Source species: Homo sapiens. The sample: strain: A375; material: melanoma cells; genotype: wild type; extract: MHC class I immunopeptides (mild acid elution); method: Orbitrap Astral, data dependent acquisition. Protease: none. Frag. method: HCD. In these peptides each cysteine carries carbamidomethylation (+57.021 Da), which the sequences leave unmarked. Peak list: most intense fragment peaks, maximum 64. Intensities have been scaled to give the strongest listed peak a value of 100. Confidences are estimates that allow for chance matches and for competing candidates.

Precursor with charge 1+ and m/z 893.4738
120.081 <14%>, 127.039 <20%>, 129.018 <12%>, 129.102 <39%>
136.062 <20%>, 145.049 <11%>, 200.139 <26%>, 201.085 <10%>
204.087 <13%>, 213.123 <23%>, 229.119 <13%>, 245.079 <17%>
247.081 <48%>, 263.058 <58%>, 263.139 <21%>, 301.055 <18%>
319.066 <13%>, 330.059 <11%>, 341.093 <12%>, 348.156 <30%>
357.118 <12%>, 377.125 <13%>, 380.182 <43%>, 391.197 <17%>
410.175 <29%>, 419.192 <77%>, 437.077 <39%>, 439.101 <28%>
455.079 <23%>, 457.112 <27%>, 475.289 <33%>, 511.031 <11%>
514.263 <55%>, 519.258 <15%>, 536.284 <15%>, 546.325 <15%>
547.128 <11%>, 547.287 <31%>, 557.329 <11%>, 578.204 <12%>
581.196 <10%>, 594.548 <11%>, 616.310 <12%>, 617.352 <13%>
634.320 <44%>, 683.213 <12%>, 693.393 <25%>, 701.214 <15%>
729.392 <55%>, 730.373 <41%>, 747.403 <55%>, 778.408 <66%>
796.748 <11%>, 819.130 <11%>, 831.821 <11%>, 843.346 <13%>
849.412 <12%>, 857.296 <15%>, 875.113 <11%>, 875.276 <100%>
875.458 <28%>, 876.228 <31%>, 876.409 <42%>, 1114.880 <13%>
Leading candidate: AEFAKSLQ
Match confidence: confident
Chemical formula: C40H64N10O13 | Theoretical neutral mass: 892.4654 Da | Precursor error: +1.2 ppm | Share of listed intensity explained: 30% | Backbone bonds with an ion: 6 of 7 | Species: Homo sapiens | Precursor neutral mass: 892.467 Da | Order not shown by the fragments: A1-E2
Annotated peaks: 120.081 [imm. F], 201.085 [b2], 348.156 [b3], 391.197 [a4], 419.192 [b4], 475.289 [y4], 546.325 [y5], 547.287 [b5], 616.310 [b6-H2O], 634.320 [b6], 693.393 [y6], 729.392 [b7-H2O], 730.373 [b7-NH3], 747.403 [b7], 875.458 [p-H2O]